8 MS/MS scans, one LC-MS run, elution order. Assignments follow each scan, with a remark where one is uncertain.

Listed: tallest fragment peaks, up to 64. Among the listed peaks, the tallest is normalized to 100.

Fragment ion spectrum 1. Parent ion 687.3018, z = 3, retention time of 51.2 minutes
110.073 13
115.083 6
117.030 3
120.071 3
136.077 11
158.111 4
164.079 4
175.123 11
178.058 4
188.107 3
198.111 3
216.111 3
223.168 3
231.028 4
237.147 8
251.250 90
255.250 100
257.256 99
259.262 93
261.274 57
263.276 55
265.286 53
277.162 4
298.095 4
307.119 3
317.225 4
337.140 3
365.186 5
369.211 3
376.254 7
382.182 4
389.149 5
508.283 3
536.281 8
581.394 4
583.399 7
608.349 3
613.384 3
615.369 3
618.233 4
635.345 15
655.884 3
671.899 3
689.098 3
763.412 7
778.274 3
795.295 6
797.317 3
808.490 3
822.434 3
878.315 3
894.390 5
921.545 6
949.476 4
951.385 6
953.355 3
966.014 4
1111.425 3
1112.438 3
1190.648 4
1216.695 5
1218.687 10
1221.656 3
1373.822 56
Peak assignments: {"y5": 795.295, "y7": 951.385, "y8": 1111.425, "b1": 376.254, "b2": 536.281, "b3": 635.345, "b4": 763.412, "b6": 949.476, "y4-NH3": 618.233, "y5-NH3": 778.274, "a2": 508.283, "Imm-H": 110.073, "Imm-Y": 136.077, "y8 isotope": 1112.438}
Leading candidate: (+304.21)-AC(+57.02)VQGEC(+57.02)GVC(+57.02)HYC(+57.02)R
Match confidence: 90%
Runners-up: nothing close
Molecular formula: C76[13C]7H131N25[15N]2O26S4

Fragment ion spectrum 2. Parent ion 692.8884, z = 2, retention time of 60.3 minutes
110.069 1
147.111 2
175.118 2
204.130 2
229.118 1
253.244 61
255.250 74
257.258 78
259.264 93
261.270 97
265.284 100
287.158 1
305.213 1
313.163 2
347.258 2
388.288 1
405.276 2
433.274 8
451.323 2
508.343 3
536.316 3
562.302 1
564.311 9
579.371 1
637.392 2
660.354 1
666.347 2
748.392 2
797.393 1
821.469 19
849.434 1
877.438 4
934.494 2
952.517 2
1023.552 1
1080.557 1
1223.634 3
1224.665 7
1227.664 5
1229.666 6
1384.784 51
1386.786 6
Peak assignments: {"y1": 451.323, "y2": 508.343, "y3": 637.392, "y5": 821.469, "y6": 952.517, "y7": 1023.552, "b2": 433.274, "b3": 564.311, "b5": 748.392, "b6": 877.438, "y6-H2O": 934.494, "a2": 405.276, "a3": 536.316, "parent": 1384.784, "cleaved tag": 305.213}
Leading candidate: (+304.21)-GAMPSEGK(+304.21)
Match confidence: 90%
Runners-up: nothing close
Molecular formula: C47[13C]14H103N11[15N]4O18S

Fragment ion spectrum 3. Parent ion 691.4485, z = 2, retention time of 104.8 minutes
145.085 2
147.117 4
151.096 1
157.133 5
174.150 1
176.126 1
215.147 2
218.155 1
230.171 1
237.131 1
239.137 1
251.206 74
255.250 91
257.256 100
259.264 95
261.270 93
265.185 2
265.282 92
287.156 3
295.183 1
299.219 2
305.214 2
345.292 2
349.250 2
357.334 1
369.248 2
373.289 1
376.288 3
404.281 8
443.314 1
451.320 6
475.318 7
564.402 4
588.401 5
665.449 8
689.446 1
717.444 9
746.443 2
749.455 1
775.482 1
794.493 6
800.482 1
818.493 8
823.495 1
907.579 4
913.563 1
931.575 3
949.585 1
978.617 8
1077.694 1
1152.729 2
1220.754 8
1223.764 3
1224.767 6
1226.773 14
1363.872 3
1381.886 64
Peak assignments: {"y1": 451.320, "y2": 564.402, "y3": 665.449, "y4": 794.493, "y5": 907.579, "y6": 978.617, "b1": 404.281, "b2": 475.318, "b3": 588.401, "b4": 717.444, "b5": 818.493, "b6": 931.575, "b5-H2O": 800.482, "b6-H2O": 913.563, "a1": 376.288, "a4": 689.446, "parent": 1381.886, "cleaved tag": 305.214}
Leading candidate: (+304.21)-VALETLK(+304.21)
Match confidence: 90%
Runners-up: nothing close
Molecular formula: C51[13C]14H114N10[15N]4O17

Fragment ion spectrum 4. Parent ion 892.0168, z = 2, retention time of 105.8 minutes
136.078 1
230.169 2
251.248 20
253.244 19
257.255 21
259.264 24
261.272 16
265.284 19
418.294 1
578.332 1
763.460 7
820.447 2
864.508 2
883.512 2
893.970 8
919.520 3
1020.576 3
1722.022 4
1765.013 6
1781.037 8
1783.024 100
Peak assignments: {"y4": 763.460, "y5": 864.508, "b1": 418.294, "b2": 578.332, "b4": 820.447, "b5": 919.520, "b6": 1020.576, "parent-NH3++": 883.512, "parent": 1783.024}
Leading candidate: (+304.21)-LC(+57.02)IEVTPQSK(+304.21)
Match confidence: 90%
Runners-up: nothing close
Molecular formula: C66[13C]14H137N15[15N]4O23S

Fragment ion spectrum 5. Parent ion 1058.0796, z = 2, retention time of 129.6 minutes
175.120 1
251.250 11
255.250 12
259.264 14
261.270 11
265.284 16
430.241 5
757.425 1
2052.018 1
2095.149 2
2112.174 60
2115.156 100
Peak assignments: {"y1": 175.120, "y4": 430.241, "y7": 757.425, "parent": 2115.156}
Leading candidate: (+304.21)-LC(+57.02)SGPGIVGNVLVDPSAR
Match confidence: 60%
Runners-up: nothing close

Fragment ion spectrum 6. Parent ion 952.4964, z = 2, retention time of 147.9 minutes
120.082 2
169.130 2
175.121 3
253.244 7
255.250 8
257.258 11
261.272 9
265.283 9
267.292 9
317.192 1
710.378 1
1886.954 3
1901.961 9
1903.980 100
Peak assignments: {"y1": 175.121, "b4": 710.378, "parent": 1903.980, "Imm-F": 120.082}
Leading candidate: (+304.21)-NGYAPVEFFLEGTR
Match confidence: 60%
Runners-up: nothing close

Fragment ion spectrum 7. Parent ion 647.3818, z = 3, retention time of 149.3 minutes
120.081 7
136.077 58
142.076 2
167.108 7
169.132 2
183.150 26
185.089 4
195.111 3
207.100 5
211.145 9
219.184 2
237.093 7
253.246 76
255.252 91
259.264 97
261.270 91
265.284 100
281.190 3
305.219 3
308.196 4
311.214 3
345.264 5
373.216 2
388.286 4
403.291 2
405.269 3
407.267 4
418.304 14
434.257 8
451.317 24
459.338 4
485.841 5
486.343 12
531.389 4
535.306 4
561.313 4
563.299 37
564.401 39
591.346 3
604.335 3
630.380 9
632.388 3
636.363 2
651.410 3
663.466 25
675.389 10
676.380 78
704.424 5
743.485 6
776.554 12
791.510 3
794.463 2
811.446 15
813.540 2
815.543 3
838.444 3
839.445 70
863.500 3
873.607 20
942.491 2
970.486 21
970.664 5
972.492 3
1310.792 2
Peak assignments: {"y1": 451.317, "y2": 564.401, "y3": 663.466, "y4": 776.554, "y5": 873.607, "y6": 970.664, "y6++": 485.841, "b1": 434.257, "b2": 563.299, "b3": 676.380, "b4": 839.445, "b5": 970.486, "a2": 535.306, "a4": 811.446, "a5": 942.491, "int(PPL)": 308.196, "int(PPLV)": 407.267, "Imm-Y": 136.077}
Leading candidate: (+304.21)-EELYMPPLVIK(+304.21)
Match confidence: 99%
Runners-up: nothing close
Molecular formula: C79[13C]14H152N14[15N]4O23S

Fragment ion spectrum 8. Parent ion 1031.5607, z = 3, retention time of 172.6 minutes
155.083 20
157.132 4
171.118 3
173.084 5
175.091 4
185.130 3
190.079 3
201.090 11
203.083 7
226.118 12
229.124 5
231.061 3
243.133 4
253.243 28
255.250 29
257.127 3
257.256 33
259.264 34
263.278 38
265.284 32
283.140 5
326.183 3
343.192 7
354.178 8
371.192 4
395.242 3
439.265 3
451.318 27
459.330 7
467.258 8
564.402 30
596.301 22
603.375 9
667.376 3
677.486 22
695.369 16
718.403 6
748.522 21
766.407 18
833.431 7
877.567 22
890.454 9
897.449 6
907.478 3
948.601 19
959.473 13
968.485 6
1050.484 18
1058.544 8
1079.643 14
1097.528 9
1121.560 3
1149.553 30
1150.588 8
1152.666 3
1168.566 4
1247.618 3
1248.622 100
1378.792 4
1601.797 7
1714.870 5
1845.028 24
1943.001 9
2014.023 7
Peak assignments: {"y1": 451.318, "y2": 564.402, "y3": 677.486, "y4": 748.522, "y5": 877.567, "y6": 948.601, "y7": 1079.643, "y10": 1378.792, "y16": 1845.028, "b3": 603.375, "b4": 718.403, "b5": 833.431, "b6": 890.454, "b7": 1050.484, "b8": 1149.553, "b9": 1248.622, "b14": 1601.797, "b15": 1714.870, "b17": 1943.001, "b18": 2014.023, "a8": 1121.560, "int(PG)": 155.083, "int(AI-CO)": 157.132, "int(AM-CO)": 175.091, "int(AI)": 185.130, "int(AM)": 203.083, "int(PGA)": 226.118, "int(DD)": 231.061, "int(IE)": 243.133, "int(PGAG)": 283.140, "int(PGAGA)": 354.178, "int(GAIE)": 371.192, "int(PGAGAI)": 467.258}
Leading candidate: (+304.21)-NAIDDGC(+57.02)VVPGAGAIEVAMAEALIK(+304.21)
Match confidence: 99%
Runners-up: nothing close
Molecular formula: C122[13C]14H228N30[15N]4O42S2

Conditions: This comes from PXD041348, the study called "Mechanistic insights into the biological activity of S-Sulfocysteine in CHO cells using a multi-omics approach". The biological material was derived from Cricetulus griseus. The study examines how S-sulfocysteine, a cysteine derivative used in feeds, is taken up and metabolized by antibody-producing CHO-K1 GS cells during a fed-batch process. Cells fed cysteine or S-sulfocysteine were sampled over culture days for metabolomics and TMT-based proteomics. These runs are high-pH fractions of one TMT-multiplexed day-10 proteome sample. Experimental condition: run type: fraction series; strain: CHO-K1 GS; material: cells; extract: tryptic peptides, high pH reversed-phase fraction; fraction: fraction 3. The protease here was trypsin. Spectra from timsTOF Pro.